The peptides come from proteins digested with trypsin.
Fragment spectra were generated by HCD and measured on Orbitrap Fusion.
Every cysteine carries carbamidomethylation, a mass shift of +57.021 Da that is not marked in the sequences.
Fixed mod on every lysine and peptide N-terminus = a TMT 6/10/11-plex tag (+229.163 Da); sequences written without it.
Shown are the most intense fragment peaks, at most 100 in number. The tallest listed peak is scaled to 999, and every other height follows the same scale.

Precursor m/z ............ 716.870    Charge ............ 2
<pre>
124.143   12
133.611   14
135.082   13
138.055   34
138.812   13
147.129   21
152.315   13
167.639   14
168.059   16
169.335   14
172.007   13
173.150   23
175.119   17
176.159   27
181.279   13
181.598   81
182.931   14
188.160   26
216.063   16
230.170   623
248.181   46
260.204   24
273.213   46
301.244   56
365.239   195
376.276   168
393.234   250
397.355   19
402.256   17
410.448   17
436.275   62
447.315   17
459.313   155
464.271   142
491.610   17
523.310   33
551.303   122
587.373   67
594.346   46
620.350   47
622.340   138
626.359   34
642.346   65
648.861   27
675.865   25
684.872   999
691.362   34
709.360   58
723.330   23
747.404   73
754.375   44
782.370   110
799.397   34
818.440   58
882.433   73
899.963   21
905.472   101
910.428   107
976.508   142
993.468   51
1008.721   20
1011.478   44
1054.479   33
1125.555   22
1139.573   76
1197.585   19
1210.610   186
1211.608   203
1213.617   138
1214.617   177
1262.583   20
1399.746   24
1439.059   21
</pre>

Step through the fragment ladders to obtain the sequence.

The precursor ion (m/z 716.870, charge 2+) has a neutral mass of 1431.725 Da.

In the y series, reading runs from the C-terminus and begins at water plus a proton (19.018):
y1 376.276: +357.258 = K(+229.16)
y2 523.310: +147.034 = M(+15.99)
y(n) 882.433: +359.123 = a gap of unknown composition
What is left from the last y ion to MH+: 550.30 = a gap of unknown composition

b ladder, read from the N-terminal end, beginning with a proton (1.007):
b1 393.234: +392.227 = Y with the terminal +229.16
b2 464.271: +71.037 = A
b3 551.303: +87.032 = S
b4 622.340: +71.037 = A
b5 782.370: +160.030 = C(+57.02)
b6 910.428: +128.058 = Q
Last b ion to whole peptide (MH+, less water): 504.29 = tentatively K(+229.16) + M(+15.99), order unknown

YASACQM[+15.9949]K, calculated mass 1431.726 Da, is the peptide that was matched.

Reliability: very high
Ions assigned:
* 684.872 = parent-CH4SO++
* 230.170 = whole tag
* 393.234 = b1
* 365.239 = a1
* 376.276 = y1
* 459.313 = y2-CH4SO
* 464.271 = b2
* 976.508 = y7-CH4SO
* 622.340 = b4
* 551.303 = b3
* 782.370 = b5
* 910.428 = b6
* 905.472 = y6-CH4SO
* 747.404 = y4-CH4SO
* 882.433 = y5
* 587.373 = y3-CH4SO
* 436.275 = a2
* 818.440 = y5-CH4SO
* 993.468 = b7-CH4SO
* 594.346 = a4
* 754.375 = a5
* 523.310 = y2